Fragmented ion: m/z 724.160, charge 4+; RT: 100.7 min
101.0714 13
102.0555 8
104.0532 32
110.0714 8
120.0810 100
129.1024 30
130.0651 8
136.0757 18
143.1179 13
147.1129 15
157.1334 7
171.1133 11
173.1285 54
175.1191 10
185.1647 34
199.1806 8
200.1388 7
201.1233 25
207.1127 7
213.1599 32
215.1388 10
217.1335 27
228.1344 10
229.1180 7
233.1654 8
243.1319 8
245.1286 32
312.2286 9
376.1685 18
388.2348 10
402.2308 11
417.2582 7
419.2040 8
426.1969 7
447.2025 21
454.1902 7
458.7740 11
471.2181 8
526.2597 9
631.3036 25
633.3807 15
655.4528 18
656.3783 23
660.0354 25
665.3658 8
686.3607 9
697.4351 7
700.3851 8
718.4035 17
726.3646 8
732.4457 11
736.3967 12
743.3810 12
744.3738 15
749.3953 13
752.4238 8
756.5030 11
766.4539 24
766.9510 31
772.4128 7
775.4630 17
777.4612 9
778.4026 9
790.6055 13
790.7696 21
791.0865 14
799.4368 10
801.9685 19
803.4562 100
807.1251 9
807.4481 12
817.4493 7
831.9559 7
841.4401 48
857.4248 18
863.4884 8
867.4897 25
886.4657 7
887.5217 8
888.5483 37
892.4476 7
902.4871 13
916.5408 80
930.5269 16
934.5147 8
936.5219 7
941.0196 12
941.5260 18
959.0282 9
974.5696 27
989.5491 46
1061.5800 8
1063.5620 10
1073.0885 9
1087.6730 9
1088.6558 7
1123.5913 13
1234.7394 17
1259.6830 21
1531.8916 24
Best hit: LFRPAAFLPFMAPTVFLSMTPLKGIK (0.99)
Mods: none | Molecular formula: C141H221N31O30S2 | Monoisotopic mass: 2892.6162 Da | Share of listed intensity explained: 44% | Cleavages seen: 12 of 25 | Source protein: Sideroflexin-4 (SFXN4, Q6P4A7) | Taxon: Homo sapiens | Neutral mass: 2892.611 Da
Fragment matches: imm(M) at 104.0532; imm(F) at 120.0810; y1-H2O at 129.1024; y1 at 147.1129; a2 at 233.1654; internal PFM at 376.1685; b7++ at 402.2308; b3 at 417.2582; b8++ at 458.7740; y6 at 655.4528; y18+++ at 660.0354; y7 at 756.5030; y14++ at 766.4539; y14++ iso1 at 766.9510; b14-NH3++ at 772.4128; a7 at 775.4630; y15++ at 801.9685; b7 at 803.4562; y16++ at 867.4897; a8 at 888.5483; b8 at 916.5408; y17++ at 941.0196; y17++ iso1 at 941.5260; y9 at 974.5696; y18++ at 989.5491; y11 at 1234.7394; y14 at 1531.8916

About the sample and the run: The biological source of the sample is Homo sapiens. Experimental condition: extract: K-GG peptide immunoprecipitation; dose: 15 mg protein input. The digest was prepared with trypsin. Acquired with HCD fragmentation.